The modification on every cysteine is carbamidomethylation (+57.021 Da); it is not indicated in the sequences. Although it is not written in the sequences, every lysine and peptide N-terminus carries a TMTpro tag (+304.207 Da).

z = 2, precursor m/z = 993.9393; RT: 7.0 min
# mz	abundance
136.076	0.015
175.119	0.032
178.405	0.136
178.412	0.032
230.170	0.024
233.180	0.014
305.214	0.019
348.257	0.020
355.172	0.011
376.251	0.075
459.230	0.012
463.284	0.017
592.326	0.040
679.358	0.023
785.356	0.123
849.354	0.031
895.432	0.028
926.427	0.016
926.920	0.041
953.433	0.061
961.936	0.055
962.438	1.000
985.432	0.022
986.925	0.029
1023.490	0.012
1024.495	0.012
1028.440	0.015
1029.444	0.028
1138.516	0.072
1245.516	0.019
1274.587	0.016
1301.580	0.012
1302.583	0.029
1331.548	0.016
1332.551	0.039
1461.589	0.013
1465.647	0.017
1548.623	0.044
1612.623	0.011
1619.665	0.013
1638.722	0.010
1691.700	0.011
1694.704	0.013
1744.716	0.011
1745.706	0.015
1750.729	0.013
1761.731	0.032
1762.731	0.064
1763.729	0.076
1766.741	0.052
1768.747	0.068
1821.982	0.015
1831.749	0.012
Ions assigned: 175.119 y1 +R, 849.354 y6, 376.251 b1 +A, 463.284 b2 +S, 592.326 b3 +E, 679.358 b4 +S, 895.432 b6 +SE, 1023.490 b7 +Q, 1138.516 b8 +D, 1301.580 b9 +Y, 459.230 y4-CH4SO, 785.356 y6-CH4SO, 1028.440 y8-CH4SO, 1331.548 y11-CH4SO, 348.257 a1, 961.936 precursor-CH4SO^2, 985.432 precursor-NH3^2, 136.076 immonium Y, 305.214 intact tag, 1024.495 b7 13C
Ranking:
1) ASESSEQDYYSNM(+15.99)R [99%]
Modified residues: oxidation on M13
Formula: C75[13C]7H124N20[15N]2O33S
Calculated mass: 1985.8597 Da
Matched intensity: 25%
Bonds covered: 9 of 13
Protein: RNA-binding protein 45 (RBM45, Q8IUH3)
Position in protein: 196-209
Species: Homo sapiens
Observed mass: 1985.864 Da
Stretches of unproven order: S5-E6, Y10-M13

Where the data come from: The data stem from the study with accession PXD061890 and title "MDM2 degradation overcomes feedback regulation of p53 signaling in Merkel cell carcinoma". The sample originates from Homo sapiens. Digestion enzyme: trypsin. MS instrument: Orbitrap Fusion Lumos | fragmentation: HCD.